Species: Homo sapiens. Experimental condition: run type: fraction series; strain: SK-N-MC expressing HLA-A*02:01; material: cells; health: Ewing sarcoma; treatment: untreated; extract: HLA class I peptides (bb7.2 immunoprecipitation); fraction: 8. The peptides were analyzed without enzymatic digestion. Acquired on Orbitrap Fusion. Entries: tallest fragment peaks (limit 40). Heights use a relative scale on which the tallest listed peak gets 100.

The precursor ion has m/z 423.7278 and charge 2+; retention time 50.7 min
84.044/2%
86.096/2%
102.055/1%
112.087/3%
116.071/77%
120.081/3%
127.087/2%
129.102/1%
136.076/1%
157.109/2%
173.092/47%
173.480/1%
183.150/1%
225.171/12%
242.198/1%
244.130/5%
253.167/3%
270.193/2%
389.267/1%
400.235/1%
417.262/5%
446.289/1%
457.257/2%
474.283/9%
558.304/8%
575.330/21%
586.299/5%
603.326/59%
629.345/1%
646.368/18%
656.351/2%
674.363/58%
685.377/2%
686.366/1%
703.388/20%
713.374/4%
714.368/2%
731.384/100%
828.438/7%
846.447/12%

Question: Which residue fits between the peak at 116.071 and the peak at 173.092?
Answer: Peak-to-peak difference 57.021; matches glycine (G), residue mass 57.021.

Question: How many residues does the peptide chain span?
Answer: The peptide is 8 residues long.

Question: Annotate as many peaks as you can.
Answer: 84.044 immonium E-18, 86.096 immonium L/I, 102.055 immonium E, 112.087 immonium R-17, 116.071 y1, 120.081 immonium F, 173.092 y2, 242.198 a2, 244.130 y3, 253.167 b2-17, 270.193 b2, 389.267 a3, 400.235 b3-17, 417.262 b3, 446.289 a4, 457.257 b4-17, 474.283 b4, 575.330 a5, 586.299 b5-17, 603.326 b5, 646.368 a6, 656.351 b6-18, 674.363 b6, 703.388 a7, 713.374 b7-18, 731.384 b7, 846.447 parent

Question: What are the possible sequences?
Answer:
- RLFGEAGP (0.99)

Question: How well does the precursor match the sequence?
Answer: Theory gives m/z 423.7271; the error is then +1.8 ppm.

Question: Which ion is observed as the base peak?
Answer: m/z 731.384 represents b7, namely the first 7 residues (RLFGEAG), charge 1+.